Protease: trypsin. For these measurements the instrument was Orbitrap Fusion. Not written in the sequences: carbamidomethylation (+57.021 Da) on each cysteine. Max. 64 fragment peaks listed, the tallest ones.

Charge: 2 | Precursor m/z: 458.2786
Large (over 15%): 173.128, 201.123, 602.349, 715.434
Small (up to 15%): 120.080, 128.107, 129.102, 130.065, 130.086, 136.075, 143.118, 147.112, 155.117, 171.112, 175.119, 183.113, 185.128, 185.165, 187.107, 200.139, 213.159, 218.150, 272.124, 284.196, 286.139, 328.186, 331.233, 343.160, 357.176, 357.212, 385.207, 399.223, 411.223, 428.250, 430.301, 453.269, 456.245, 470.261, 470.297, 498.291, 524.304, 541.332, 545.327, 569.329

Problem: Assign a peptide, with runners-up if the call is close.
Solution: TVLGDVLAK
Estimated probability: 99%

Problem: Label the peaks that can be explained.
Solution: 173.128 = a2, 715.434 = y7, 201.123 = b2, 602.349 = y6, 385.207 = int VLGD, 331.233 = y3, 218.150 = y2, 129.102 = y1-H2O, 286.139 = int LGD, 430.301 = y4, 272.124 = int GDV, 147.112 = y1, 185.165 = int VL-CO, 200.139 = y2-H2O, 143.118 = int LG-CO, 130.086 = y1-NH3, 213.159 = int VL, 545.327 = y5, 185.128 = int LA, 284.196 = int VLA, 328.186 = int DVL, 171.112 = int LG, 183.113 = b2-H2O, 399.223 = int DVLA

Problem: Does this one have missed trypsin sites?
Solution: No missed sites.

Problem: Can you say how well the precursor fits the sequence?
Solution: Theoretical m/z 458.2791; mass error -1.1 ppm.

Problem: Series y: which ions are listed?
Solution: y1, y2, y3, y4, y5, y6 and y7.

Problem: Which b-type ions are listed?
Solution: b2.